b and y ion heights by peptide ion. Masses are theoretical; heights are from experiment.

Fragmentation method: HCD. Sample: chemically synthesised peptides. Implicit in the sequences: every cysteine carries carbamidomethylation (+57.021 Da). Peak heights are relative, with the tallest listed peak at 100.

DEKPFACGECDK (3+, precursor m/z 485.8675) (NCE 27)
mz 147.11 intensity 14 (y1)
mz 245.08 intensity 16 (b2)
mz 262.14 intensity 6 (y2)
mz 304.62 intensity 4 (y5 2+)
mz 309.15 intensity 2 (b5 2+)
mz 344.67 intensity 7 (b6 2+)
mz 373.17 intensity 3 (b3)
mz 384.64 intensity 31 (y6 2+)
mz 422.17 intensity 22 (y3)
mz 424.68 intensity 1 (b7 2+)
mz 470.22 intensity 2 (b4)
mz 542.22 intensity 16 (y9 2+)
mz 551.21 intensity 11 (y4)
mz 606.26 intensity 62 (y10 2+)
mz 608.23 intensity 100 (y5)
mz 617.29 intensity 25 (b5)
mz 670.78 intensity 3 (y11 2+)
mz 688.33 intensity 31 (b6)
mz 768.27 intensity 47 (y6)
mz 839.30 intensity 11 (y7)
mz 848.36 intensity 2 (b7)
mz 986.37 intensity 3 (y8)
mz 1083.42 intensity 6 (y9)

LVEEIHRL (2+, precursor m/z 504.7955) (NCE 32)
mz 132.10 intensity 9 (y1)
mz 213.16 intensity 18 (b2)
mz 269.68 intensity 2 (y4 2+)
mz 288.20 intensity 9 (y2)
mz 334.20 intensity 1 (y5 2+)
mz 342.20 intensity 4 (b3)
mz 398.72 intensity 9 (y6 2+)
mz 425.26 intensity 19 (y3)
mz 439.25 intensity 2 (b7 2+)
mz 448.25 intensity 11 (y7 2+)
mz 471.24 intensity 2 (b4)
mz 538.35 intensity 18 (y4)
mz 667.39 intensity 28 (y5)
mz 796.43 intensity 100 (y6)
mz 895.50 intensity 18 (y7)

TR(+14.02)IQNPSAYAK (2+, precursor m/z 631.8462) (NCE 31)
mz 147.11 intensity 48 (y1)
mz 218.15 intensity 58 (y2)
mz 381.21 intensity 32 (y3)
mz 406.22 intensity 8 (b7 2+)
mz 441.74 intensity 17 (b8 2+)
mz 452.25 intensity 6 (y4)
mz 523.27 intensity 14 (b9 2+)
mz 627.36 intensity 41 (b5)
mz 636.34 intensity 8 (y6)
mz 811.44 intensity 15 (b7)
mz 882.48 intensity 100 (b8)
mz 991.52 intensity 7 (y9)
mz 1045.54 intensity 65 (b9)
mz 1116.58 intensity 62 (b10)

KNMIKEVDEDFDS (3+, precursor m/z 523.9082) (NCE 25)
mz 106.05 intensity 54 (y1)
mz 221.08 intensity 16 (y2)
mz 372.71 intensity 2 (b6 2+)
mz 374.19 intensity 3 (b3)
mz 422.24 intensity 4 (b7 2+)
mz 479.75 intensity 5 (b8 2+)
mz 487.27 intensity 11 (b4)
mz 544.28 intensity 7 (b9 2+)
mz 601.79 intensity 57 (b10 2+)
mz 615.36 intensity 3 (b5)
mz 675.32 intensity 24 (b11 2+)
mz 732.84 intensity 100 (b12 2+)
mz 744.41 intensity 3 (b6)
mz 843.48 intensity 3 (b7)
mz 958.50 intensity 2 (b8)
mz 1202.57 intensity 1 (b10)

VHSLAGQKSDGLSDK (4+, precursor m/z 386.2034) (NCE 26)
mz 147.11 intensity 27 (y1)
mz 175.09 intensity 7 (y3 2+)
mz 231.63 intensity 2 (y4 2+)
mz 237.13 intensity 37 (b2)
mz 254.65 intensity 2 (b5 2+)
mz 262.14 intensity 20 (y2)
mz 324.17 intensity 24 (b3)
mz 349.17 intensity 100 (y3)
mz 425.22 intensity 10 (y8 2+)
mz 437.25 intensity 28 (b4)
mz 454.75 intensity 4 (b9 2+)
mz 462.26 intensity 7 (y4)
mz 481.58 intensity 2 (y14 3+)
mz 489.25 intensity 2 (y9 2+)
mz 508.29 intensity 16 (b5)
mz 512.26 intensity 5 (b10 2+)
mz 517.76 intensity 39 (y10 2+)
mz 519.28 intensity 9 (y5)
mz 540.78 intensity 23 (b11 2+)
mz 553.28 intensity 11 (y11 2+)
mz 565.31 intensity 5 (b6)
mz 634.30 intensity 4 (y6)
mz 693.37 intensity 16 (b7)
mz 721.34 intensity 19 (y7)
mz 849.43 intensity 9 (y8)

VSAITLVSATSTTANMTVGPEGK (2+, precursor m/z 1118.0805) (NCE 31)
mz 187.11 intensity 3 (b2)
mz 204.13 intensity 13 (y2)
mz 258.14 intensity 12 (b3)
mz 371.23 intensity 9 (b4)
mz 430.23 intensity 24 (y4)
mz 472.28 intensity 23 (b5)
mz 487.25 intensity 100 (y5)
mz 585.36 intensity 30 (b6)
mz 586.32 intensity 28 (y6)
mz 684.43 intensity 11 (b7)
mz 687.37 intensity 31 (y7)
mz 771.46 intensity 2 (b8)
mz 818.41 intensity 13 (y8)
mz 932.45 intensity 20 (y9)
mz 1003.49 intensity 15 (y10)
mz 1104.54 intensity 18 (y11)
mz 1205.58 intensity 16 (y12)
mz 1292.62 intensity 28 (y13)
mz 1393.66 intensity 33 (y14)
mz 1464.70 intensity 17 (y15)
mz 1551.73 intensity 53 (y16)
mz 1650.80 intensity 25 (y17)
mz 1763.88 intensity 6 (y18)
mz 1864.93 intensity 4 (y19)

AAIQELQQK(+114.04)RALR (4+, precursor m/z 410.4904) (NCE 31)
mz 143.08 intensity 15 (b2)
mz 175.12 intensity 9 (y1)
mz 256.17 intensity 2 (b3)
mz 258.17 intensity 2 (y4 2+)
mz 359.24 intensity 3 (y3)
mz 376.23 intensity 2 (y8 3+)
mz 379.24 intensity 6 (y5 2+)
mz 384.22 intensity 2 (b4)
mz 443.27 intensity 21 (y6 2+)
mz 461.93 intensity 2 (y10 3+)
mz 499.63 intensity 3 (y11 3+)
mz 507.30 intensity 41 (y7 2+)
mz 513.27 intensity 3 (b5)
mz 523.31 intensity 1 (y12 3+)
mz 563.84 intensity 37 (y8 2+)
mz 628.37 intensity 91 (y9 2+)
mz 676.38 intensity 1 (b11 2+)
mz 692.39 intensity 100 (y10 2+)
mz 748.94 intensity 1 (y11 2+)

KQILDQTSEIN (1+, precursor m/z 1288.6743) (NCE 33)
mz 257.16 intensity 28 (b2)
mz 370.24 intensity 65 (b3)
mz 483.33 intensity 66 (b4)
mz 598.36 intensity 100 (b5)
mz 726.41 intensity 34 (b6)
mz 827.46 intensity 21 (b7)
mz 914.49 intensity 14 (b8)

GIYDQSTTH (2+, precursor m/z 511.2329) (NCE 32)
mz 156.08 intensity 54 (y1)
mz 171.11 intensity 29 (b2)
mz 257.12 intensity 43 (y2)
mz 358.17 intensity 25 (y3)
mz 426.18 intensity 8 (y7 2+)
mz 445.20 intensity 47 (y4)
mz 573.26 intensity 35 (y5)
mz 688.29 intensity 100 (y6)
mz 851.35 intensity 96 (y7)

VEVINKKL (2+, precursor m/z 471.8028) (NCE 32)
mz 132.10 intensity 4 (y1)
mz 229.12 intensity 100 (b2)
mz 260.20 intensity 17 (y2)
mz 308.21 intensity 3 (y5 2+)
mz 328.19 intensity 14 (b3)
mz 342.21 intensity 2 (b6 2+)
mz 357.75 intensity 15 (y6 2+)
mz 388.29 intensity 13 (y3)
mz 422.27 intensity 10 (y7 2+)
mz 502.33 intensity 27 (y4)
mz 615.42 intensity 34 (y5)
mz 683.41 intensity 2 (b6)
mz 714.49 intensity 48 (y6)
mz 843.53 intensity 23 (y7)

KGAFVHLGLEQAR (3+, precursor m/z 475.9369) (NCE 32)
mz 175.12 intensity 8 (y1)
mz 246.16 intensity 2 (y2)
mz 320.68 intensity 16 (b6 2+)
mz 374.21 intensity 9 (y3)
mz 377.22 intensity 2 (b7 2+)
mz 393.73 intensity 1 (y7 2+)
mz 404.23 intensity 3 (b4)
mz 405.73 intensity 4 (b8 2+)
mz 462.26 intensity 21 (y8 2+)
mz 503.30 intensity 17 (b5)
mz 511.79 intensity 4 (y9 2+)
mz 585.32 intensity 5 (y10 2+)
mz 590.83 intensity 2 (b11 2+)
mz 616.34 intensity 13 (y5)
mz 620.84 intensity 4 (y11 2+)
mz 626.35 intensity 2 (b12 2+)
mz 640.36 intensity 22 (b6)
mz 649.35 intensity 27 (y12 2+)
mz 673.36 intensity 100 (y6)
mz 786.45 intensity 48 (y7)
mz 923.51 intensity 21 (y8)
mz 1022.57 intensity 3 (y9)

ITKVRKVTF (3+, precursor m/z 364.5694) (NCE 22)
mz 166.09 intensity 4 (y1)
mz 215.14 intensity 2 (b2)
mz 267.13 intensity 2 (y2)
mz 375.24 intensity 1 (y6 2+)
mz 439.28 intensity 20 (y7 2+)
mz 463.81 intensity 5 (b8 2+)
mz 489.81 intensity 100 (y8 2+)
mz 749.47 intensity 2 (y6)